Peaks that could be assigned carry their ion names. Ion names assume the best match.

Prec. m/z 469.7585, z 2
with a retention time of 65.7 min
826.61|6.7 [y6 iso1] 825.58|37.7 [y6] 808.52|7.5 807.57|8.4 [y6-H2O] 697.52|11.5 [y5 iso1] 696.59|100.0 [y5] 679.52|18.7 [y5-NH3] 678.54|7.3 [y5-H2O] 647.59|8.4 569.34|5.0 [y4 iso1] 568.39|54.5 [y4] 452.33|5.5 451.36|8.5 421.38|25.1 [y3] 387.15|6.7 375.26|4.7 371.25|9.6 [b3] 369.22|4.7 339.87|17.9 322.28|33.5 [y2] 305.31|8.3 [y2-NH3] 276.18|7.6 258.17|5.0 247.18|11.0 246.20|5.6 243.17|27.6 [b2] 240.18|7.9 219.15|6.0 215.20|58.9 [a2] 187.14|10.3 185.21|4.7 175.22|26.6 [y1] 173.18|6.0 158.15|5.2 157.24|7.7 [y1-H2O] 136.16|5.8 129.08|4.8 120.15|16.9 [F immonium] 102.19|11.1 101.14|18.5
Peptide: LEQFVFR (prob. 99%)
Modified residues: none; Monoisotopic mass: 937.5022 Da; Error: +0.3 ppm; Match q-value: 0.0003; Protein: Nitroreductase domain-containing protein (DR_1271, Q9RUW0); Measured neutral mass: 937.502 Da; Residues whose order the peaks leave open: none

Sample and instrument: The specimen is from Deinococcus radiodurans R1 = ATCC 13939 = DSM 20539. Sample conditions: strain: R1 (ATCC 13939); material: whole-cell lysate; genotype: wild type; treatment: 8-oxoG-modified RNA bait; medium: TGY; time: harvested at OD600 0.8; extract: RNA affinity pull-down eluate. The digestion used trypsin. The spectra were recorded with HCD fragmentation. Expect fragment mass errors of up to 0.5 m/z.